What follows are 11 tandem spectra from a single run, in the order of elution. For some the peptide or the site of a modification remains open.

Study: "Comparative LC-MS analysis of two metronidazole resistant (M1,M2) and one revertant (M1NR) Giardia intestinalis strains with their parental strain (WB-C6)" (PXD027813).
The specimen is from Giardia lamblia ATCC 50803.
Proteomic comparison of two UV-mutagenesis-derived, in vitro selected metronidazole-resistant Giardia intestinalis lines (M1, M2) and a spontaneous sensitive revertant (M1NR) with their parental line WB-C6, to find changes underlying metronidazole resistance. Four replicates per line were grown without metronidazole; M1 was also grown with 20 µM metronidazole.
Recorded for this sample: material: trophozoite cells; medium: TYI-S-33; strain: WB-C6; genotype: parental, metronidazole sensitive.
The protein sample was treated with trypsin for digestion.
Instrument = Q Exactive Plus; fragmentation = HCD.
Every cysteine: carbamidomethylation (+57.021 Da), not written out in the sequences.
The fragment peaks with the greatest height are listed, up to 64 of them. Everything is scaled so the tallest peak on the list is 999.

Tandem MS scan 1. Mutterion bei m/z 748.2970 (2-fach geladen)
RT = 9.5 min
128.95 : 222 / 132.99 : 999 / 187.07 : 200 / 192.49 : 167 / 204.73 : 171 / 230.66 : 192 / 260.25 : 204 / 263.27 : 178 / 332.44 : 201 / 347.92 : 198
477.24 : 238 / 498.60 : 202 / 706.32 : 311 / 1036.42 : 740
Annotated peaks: {"1036.42": "y11", "706.32": "y7", "477.24": "y4", "187.07": "b2"}
Candidate: ADDGTGGDTGGDSTNR
Match confidence: very likely, 90%
PTMs: none | Matched intensity: 35% | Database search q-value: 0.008 | Residues the ladder does not order: A1-D2, D3-T5, G6-T9, G10-D12, S13-R16

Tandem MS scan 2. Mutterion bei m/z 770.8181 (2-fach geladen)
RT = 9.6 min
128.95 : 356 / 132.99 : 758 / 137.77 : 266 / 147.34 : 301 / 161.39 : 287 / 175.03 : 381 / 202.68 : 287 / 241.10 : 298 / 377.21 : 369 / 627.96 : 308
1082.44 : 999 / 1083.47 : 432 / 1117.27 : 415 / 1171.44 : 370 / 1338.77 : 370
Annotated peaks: {"1082.44": "y9", "377.21": "y3"}
Candidate: SDAGQSCSENQTTR
Match confidence: toss-up, 60%

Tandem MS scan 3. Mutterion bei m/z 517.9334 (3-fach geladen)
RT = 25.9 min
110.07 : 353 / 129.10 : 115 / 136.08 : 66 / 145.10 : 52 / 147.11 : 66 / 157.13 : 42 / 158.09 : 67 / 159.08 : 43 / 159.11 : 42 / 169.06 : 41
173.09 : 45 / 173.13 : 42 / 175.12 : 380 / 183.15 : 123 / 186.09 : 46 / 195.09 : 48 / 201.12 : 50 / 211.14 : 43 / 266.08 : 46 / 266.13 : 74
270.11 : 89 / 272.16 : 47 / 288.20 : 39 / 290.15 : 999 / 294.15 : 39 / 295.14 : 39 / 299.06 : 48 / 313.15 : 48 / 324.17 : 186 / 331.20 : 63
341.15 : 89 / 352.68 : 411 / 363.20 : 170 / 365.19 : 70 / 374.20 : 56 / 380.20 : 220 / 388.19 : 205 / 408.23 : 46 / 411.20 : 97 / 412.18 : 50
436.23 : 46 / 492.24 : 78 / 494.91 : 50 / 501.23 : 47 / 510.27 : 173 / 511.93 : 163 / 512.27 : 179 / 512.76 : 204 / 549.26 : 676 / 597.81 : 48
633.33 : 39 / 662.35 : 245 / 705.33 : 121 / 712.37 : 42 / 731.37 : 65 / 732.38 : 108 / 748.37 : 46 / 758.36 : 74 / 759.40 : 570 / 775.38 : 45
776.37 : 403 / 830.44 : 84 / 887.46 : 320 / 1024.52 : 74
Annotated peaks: {"549.26": "y5", "759.40": "y7", "352.68": "b8-H2O^2+", "776.37": "b9-NH3", "175.12": "y1", "110.07": "H immonium", "887.46": "y9", "662.35": "y6", "380.20": "y7^2+", "388.19": "b9-H2O^2+", "512.76": "y10^2+", "324.17": "b7-H2O^2+", "512.27": "precursor-H2O^3+ isotope", "510.27": "b6-H2O", "363.20": "y3", "511.93": "precursor-H2O^3+", "183.15": "PL-CO internal", "705.33": "b8-NH3", "411.20": "b5-H2O", "270.11": "b3-NH3", "341.15": "b4-NH3", "830.44": "y8", "492.24": "y4", "1024.52": "y10", "266.13": "HGA internal", "365.19": "AVHG internal", "158.09": "a2", "145.10": "TA-CO internal", "412.18": "b5-NH3", "195.09": "HG internal", "597.81": "y12^2+", "186.09": "b2", "775.38": "b9-H2O", "173.09": "TA internal", "159.08": "GT internal", "211.14": "PL internal", "712.37": "y15^2+", "169.06": "b2-NH3", "633.33": "y13^2+", "294.15": "VHG internal"}
Candidate: QGTAAVHGAPLGESTR
Match confidence: near certain, 99%
PTMs: none | Matched intensity: 74% | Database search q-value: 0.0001 | Residues the ladder does not order: A5-V6, S14-T15

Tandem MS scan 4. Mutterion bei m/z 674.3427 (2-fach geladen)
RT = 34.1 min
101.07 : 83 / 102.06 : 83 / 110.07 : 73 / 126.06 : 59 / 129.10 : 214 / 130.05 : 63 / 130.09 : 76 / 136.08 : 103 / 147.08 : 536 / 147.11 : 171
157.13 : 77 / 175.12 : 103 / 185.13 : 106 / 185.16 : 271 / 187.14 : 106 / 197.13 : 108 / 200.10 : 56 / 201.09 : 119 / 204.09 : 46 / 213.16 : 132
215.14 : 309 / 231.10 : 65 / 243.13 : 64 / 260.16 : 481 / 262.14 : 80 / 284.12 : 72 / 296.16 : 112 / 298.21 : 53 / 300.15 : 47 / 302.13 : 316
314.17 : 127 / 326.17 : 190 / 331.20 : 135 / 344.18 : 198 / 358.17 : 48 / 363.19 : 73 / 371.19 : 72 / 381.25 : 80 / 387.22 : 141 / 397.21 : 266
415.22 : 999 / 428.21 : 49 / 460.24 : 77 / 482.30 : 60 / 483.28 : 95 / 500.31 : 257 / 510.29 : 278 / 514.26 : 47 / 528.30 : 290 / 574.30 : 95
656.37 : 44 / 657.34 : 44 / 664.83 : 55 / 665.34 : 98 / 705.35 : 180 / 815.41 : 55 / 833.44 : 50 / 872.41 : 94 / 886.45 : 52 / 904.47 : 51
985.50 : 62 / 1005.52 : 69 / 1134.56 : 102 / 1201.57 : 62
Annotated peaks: {"129.10": "y1-H2O", "147.11": "y1", "665.34": "precursor-H2O^2+", "872.41": "b8", "102.06": "E immonium", "262.14": "y2", "130.09": "y1-NH3", "363.19": "y3", "1201.57": "b11", "985.50": "b9", "514.26": "b4"}
Candidate: RLEDESAALTDK
Match confidence: very likely, 90%
PTMs: none | Matched intensity: 12% | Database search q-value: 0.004 | Residues the ladder does not order: R1-D4, E5-A8

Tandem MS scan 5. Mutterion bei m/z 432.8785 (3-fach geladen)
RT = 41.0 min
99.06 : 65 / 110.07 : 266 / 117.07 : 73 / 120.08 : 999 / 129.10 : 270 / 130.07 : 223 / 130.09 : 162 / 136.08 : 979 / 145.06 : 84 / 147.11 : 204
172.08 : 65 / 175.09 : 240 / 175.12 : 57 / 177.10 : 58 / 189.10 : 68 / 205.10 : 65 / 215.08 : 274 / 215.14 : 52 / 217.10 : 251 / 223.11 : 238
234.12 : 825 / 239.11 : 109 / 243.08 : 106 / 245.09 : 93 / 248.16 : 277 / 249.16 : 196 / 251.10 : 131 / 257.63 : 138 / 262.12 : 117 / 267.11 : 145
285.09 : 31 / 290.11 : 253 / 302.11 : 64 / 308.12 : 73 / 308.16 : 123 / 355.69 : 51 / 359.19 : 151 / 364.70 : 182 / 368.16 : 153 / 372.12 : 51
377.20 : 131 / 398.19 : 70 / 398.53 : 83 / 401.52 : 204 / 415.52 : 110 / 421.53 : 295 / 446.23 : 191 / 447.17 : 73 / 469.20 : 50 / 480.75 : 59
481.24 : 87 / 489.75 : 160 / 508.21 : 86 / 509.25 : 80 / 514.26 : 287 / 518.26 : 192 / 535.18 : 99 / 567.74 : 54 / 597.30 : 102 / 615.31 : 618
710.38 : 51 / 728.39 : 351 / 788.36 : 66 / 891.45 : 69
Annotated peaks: {"120.08": "F immonium", "136.08": "Y immonium", "234.12": "a2", "615.31": "y5", "728.39": "y6", "514.26": "y4", "248.16": "y2", "129.10": "y1-H2O", "110.07": "H immonium", "290.11": "GSY-H2O internal", "223.11": "SY-CO internal", "147.11": "y1", "518.26": "y9^2+", "446.23": "y7^2+", "364.70": "y6^2+", "130.09": "y1-NH3", "489.75": "y8^2+", "368.16": "THE internal", "359.19": "y3-H2O", "267.11": "HE internal", "257.63": "y4^2+", "251.10": "SY internal", "377.20": "y3", "308.16": "y5^2+", "262.12": "b2", "239.11": "TH internal", "597.30": "y5-H2O", "245.09": "b2-NH3", "145.06": "GS internal", "509.25": "y9-H2O^2+", "308.12": "GSY internal", "117.07": "GS-CO internal", "891.45": "y7", "189.10": "y3^2+", "205.10": "FG internal", "302.11": "b3-NH3", "480.75": "y8-H2O^2+", "177.10": "FG-CO internal", "215.14": "IT internal", "355.69": "y6-H2O^2+", "710.38": "y6-H2O", "469.20": "THET internal"}
Candidate: NFGSYITHETK
Match confidence: near certain, 99%
PTMs: none | Matched intensity: 76% | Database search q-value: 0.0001 | Residues the ladder does not order: N1-F2

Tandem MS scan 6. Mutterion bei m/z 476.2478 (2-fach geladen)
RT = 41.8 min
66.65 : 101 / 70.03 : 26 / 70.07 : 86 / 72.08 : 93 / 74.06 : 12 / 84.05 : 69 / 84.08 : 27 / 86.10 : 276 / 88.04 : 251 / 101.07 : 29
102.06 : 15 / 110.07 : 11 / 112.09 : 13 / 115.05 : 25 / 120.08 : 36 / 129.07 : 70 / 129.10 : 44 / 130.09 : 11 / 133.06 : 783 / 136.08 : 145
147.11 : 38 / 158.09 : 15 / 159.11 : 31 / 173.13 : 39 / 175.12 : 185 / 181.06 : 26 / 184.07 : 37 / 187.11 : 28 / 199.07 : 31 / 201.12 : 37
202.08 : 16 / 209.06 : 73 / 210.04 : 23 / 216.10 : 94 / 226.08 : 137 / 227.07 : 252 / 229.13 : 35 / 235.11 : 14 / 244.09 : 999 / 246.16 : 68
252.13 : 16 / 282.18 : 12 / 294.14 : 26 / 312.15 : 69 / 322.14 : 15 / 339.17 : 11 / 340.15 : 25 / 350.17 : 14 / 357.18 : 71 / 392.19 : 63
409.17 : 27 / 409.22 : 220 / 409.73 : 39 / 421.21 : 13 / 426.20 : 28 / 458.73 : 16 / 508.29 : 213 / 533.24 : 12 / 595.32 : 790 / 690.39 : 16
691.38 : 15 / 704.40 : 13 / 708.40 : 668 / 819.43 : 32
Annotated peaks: {"244.09": "b2", "595.32": "y5", "708.40": "y6", "86.10": "L/I immonium", "227.07": "b2-NH3", "88.04": "a1", "409.22": "y3", "508.29": "y4", "175.12": "y1", "136.08": "Y immonium", "226.08": "b2-H2O", "216.10": "a2", "72.08": "V immonium", "357.18": "b3", "84.05": "Q-NH3 immonium", "246.16": "y2", "392.19": "y3-NH3", "173.13": "LS-CO internal", "409.73": "y7-H2O^2+", "201.12": "LS internal", "229.13": "y2-NH3", "819.43": "y7-NH3", "159.11": "SV-CO internal", "101.07": "Q immonium", "426.20": "b4-H2O", "187.11": "SV internal", "340.15": "b3-NH3", "690.39": "y6-H2O", "158.09": "y1-NH3", "691.38": "y6-NH3", "235.11": "YA internal", "350.17": "SVY internal", "421.21": "SVYA internal", "112.09": "R-NH3 immonium", "339.17": "b3-H2O"}
Candidate: DQLSVYAR
Match confidence: near certain, 99%
PTMs: none | Matched intensity: 75% | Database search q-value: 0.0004 | Residues the ladder does not order: D1-Q2

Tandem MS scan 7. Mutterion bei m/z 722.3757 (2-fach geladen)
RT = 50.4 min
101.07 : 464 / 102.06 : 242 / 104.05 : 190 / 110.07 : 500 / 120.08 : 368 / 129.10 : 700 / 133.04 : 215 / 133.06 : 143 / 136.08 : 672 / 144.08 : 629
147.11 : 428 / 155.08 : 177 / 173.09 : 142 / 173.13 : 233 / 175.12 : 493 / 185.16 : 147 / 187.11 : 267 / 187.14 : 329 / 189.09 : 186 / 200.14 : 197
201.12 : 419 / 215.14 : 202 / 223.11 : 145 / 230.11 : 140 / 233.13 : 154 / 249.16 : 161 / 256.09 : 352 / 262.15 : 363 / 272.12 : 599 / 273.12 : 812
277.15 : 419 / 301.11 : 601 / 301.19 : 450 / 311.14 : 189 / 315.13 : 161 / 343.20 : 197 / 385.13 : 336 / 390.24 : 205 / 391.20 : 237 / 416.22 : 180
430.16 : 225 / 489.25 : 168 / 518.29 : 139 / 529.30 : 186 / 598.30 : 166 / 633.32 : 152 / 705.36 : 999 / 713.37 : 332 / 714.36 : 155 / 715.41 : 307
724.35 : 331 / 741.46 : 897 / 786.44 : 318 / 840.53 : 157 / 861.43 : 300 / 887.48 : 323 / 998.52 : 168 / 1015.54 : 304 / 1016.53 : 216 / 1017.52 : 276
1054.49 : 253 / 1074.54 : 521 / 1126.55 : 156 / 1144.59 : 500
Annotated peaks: {"741.46": "y7", "175.12": "y1", "101.07": "a1", "385.13": "b4-NH3", "713.37": "precursor-H2O^2+", "102.06": "E immonium", "315.13": "b3", "840.53": "y8"}
Candidate: QGESSDVPVGTIVR
Match confidence: very likely, 90%
PTMs: none | Matched intensity: 15% | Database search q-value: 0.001 | Residues the ladder does not order: Q1-E3, S4-D6, P8-V13

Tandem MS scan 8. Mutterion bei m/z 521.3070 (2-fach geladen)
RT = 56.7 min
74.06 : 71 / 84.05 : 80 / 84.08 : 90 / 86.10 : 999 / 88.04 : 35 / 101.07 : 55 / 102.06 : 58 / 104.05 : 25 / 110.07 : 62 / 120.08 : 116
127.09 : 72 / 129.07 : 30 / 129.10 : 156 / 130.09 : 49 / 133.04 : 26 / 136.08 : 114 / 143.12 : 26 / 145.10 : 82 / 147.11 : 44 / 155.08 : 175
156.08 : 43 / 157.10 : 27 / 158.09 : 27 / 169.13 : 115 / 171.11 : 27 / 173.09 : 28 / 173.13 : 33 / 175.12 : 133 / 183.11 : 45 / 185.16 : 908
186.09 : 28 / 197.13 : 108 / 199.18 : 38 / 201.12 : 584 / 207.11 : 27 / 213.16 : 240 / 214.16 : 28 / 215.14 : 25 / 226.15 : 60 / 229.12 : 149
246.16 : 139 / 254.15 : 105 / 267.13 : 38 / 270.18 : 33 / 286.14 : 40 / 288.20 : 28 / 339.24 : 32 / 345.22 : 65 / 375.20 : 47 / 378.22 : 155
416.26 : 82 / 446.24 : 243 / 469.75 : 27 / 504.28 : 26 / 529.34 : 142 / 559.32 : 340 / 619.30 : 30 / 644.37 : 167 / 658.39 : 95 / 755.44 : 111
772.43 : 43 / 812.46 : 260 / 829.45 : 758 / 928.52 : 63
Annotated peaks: {"86.10": "L/I immonium", "185.16": "a2", "829.45": "y8", "213.16": "b2", "644.37": "y6", "129.10": "VG-CO internal", "529.34": "y5", "175.12": "y1", "416.26": "y4", "84.05": "Q-NH3 immonium", "345.22": "y3", "928.52": "y9", "101.07": "Q immonium", "772.43": "y7", "88.04": "D immonium", "270.18": "b3", "129.07": "AG internal", "288.20": "y2", "186.09": "GQ internal", "157.10": "VG internal", "171.11": "GL internal", "158.09": "y1-NH3", "143.12": "GL-CO internal"}
Candidate: LVGQDLAGLR
Match confidence: near certain, 99%
PTMs: none | Matched intensity: 51% | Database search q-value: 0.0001 | Residues the ladder does not order: none
Probably co-isolated: DLGPVIAEAR, 2+, precursor 520.79. Ions: b2 229.12, y2 246.16, b3 286.14, y3 375.20, y4 446.24, y5 559.32, y6 658.39, y7 755.44, y8 812.46

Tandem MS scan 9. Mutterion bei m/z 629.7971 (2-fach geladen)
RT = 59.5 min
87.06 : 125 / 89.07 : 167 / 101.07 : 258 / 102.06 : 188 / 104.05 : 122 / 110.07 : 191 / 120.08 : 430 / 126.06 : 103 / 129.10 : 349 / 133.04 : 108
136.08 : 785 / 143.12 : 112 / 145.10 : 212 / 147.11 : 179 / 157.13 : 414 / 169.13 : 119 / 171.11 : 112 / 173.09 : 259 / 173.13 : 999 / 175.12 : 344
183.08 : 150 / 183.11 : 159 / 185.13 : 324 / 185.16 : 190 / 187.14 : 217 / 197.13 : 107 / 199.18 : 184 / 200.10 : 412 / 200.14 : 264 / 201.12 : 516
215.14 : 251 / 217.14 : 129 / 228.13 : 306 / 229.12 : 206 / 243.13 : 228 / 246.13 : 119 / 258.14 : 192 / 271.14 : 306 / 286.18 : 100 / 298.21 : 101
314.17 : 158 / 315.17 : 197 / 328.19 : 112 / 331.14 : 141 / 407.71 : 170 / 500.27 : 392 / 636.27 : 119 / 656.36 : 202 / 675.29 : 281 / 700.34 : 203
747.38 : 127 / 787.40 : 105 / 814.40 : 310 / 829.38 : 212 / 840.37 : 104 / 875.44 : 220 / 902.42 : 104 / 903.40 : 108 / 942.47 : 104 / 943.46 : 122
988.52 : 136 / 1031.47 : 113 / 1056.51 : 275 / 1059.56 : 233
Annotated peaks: {"500.27": "y4", "175.12": "y1", "228.13": "b2", "200.14": "a2", "656.36": "y6", "102.06": "E immonium", "87.06": "N immonium", "104.05": "M immonium", "1031.47": "y9", "787.40": "y7", "902.42": "y8"}
Candidate: LNEDMGVPMPR
Match confidence: very likely, 90%
PTMs: none | Matched intensity: 16% | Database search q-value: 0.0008 | Residues the ladder does not order: L1-N2, G6-V7, P8-P10
Probably co-isolated: TVNLEYNTFR, 2+, precursor 628.82. Ions: b2 201.12, b3 315.17, y5 700.34, y6 829.38, y7 942.47, y8 1056.51

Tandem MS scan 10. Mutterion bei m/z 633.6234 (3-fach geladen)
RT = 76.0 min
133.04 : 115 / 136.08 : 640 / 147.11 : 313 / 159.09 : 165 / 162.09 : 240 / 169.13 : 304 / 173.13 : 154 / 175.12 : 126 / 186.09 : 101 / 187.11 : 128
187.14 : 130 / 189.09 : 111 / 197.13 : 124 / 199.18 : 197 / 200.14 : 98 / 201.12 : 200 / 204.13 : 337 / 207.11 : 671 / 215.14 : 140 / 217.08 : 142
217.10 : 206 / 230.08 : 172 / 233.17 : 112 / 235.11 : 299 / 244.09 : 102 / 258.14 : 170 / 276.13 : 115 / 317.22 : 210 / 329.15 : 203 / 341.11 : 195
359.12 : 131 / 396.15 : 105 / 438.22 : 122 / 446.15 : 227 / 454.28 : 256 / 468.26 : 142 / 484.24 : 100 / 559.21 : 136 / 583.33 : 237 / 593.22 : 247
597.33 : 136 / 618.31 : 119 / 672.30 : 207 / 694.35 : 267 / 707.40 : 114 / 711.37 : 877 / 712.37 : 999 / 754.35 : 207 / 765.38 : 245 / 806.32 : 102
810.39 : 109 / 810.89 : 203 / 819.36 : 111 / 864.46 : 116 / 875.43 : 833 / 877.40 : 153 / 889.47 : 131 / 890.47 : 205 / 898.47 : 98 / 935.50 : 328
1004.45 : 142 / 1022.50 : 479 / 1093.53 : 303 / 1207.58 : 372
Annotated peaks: {"712.37": "y6", "875.43": "y7", "207.11": "a2", "136.08": "Y immonium", "1022.50": "y8", "1207.58": "y10", "204.13": "y2", "147.11": "y1", "1093.53": "y9", "235.11": "b2", "694.35": "y6-H2O", "454.28": "y4", "593.22": "b5", "583.33": "y5", "446.15": "SEND internal", "317.22": "y3", "217.10": "b2-H2O", "329.15": "NDV internal", "341.11": "END-H2O internal", "230.08": "ND internal", "217.08": "SE internal", "559.21": "YEEH internal", "359.12": "END internal", "187.11": "y2-NH3", "438.22": "y7^2+", "189.09": "SE-CO internal", "396.15": "EEH internal", "244.09": "EN internal", "186.09": "NA internal"}
Candidate: FSENDVNAFYEEHIGK
Match confidence: near certain, 99%
PTMs: none | Matched intensity: 58% | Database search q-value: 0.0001 | Residues the ladder does not order: F1-S2, E3-D5

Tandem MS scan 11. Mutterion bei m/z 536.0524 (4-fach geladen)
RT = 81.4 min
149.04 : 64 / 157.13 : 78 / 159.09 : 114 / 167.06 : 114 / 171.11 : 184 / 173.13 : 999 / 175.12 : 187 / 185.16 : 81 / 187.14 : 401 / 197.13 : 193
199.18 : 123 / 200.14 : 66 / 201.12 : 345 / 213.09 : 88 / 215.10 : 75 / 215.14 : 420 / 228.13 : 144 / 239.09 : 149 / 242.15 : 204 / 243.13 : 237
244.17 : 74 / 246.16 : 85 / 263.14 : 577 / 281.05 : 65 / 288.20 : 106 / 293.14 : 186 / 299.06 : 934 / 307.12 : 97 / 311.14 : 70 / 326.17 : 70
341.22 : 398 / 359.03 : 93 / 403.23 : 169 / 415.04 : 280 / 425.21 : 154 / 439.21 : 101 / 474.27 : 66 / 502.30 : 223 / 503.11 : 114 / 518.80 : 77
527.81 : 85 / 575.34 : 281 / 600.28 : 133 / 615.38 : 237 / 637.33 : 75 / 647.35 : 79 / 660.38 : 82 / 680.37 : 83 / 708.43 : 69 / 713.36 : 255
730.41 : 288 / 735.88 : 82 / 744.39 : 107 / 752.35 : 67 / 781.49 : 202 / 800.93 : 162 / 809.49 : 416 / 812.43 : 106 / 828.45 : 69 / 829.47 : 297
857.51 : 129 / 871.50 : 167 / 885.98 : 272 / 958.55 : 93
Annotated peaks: {"173.13": "a2", "341.22": "y3", "201.12": "b2", "885.98": "y15^2+", "171.11": "y3^2+", "800.93": "y13^2+", "228.13": "AVG internal", "744.39": "y12^2+", "680.37": "y11^2+", "735.88": "y12-NH3^2+", "244.17": "y2"}
Candidate: TVAVGIIQEIDKEEFKPPK
Match confidence: very likely, 90%
PTMs: none | Matched intensity: 24% | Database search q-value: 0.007 | Residues the ladder does not order: T1-V2, A3-V4, G5-I6, E9-K16, P18-K19
Probably co-isolated: ITEILDLVR, 2+, precursor 536.32. Ions: y1 175.12, b2 215.14, y4 502.30, y5 615.38, y7 857.51, y8 958.55